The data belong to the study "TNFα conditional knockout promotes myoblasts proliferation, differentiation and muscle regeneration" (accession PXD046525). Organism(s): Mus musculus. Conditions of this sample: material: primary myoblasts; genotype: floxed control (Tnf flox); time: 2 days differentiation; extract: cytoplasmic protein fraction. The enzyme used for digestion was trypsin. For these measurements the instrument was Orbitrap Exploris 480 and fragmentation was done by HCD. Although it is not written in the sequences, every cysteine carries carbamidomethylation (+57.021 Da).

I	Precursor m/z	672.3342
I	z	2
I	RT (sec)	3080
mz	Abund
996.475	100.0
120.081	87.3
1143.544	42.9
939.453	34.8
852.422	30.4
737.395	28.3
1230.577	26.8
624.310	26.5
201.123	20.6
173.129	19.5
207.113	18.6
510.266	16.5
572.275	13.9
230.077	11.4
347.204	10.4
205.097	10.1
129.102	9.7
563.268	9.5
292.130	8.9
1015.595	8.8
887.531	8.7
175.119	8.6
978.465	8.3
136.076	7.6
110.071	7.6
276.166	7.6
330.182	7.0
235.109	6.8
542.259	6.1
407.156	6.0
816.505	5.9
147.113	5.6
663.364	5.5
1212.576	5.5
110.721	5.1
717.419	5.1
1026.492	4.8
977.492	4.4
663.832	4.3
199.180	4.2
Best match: LSFGSDLNYATR
Chance of being right: 0.99
Modified residues: none; Formula: C59H90N16O20; Theoretical neutral mass: 1342.6517 Da; Explained intensity: 84%; Bonds covered: 11 of 11; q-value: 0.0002; Taxon: Mus musculus; Cleavage: one end was not made by the enzyme; Residues the ladder does not order: none
Assignments: 120.081 is imm F, 136.076 is imm Y, 173.129 is a2, 175.119 is y1, 201.123 is b2, 205.097 is internal FG, 207.113 is internal SF-CO, 235.109 is internal SF, 276.166 is y2, 292.130 is internal SFG, 330.182 is b3-H2O, 347.204 is y3, 407.156 is internal FGSD, 510.266 is y4, 563.268 is y10-H2O^2+, 572.275 is y10^2+, 624.310 is y5, 737.395 is y6, 852.422 is y7, 939.453 is y8, 978.465 is y9-H2O, 996.475 is y9, 1143.544 is y10, 1230.577 is y11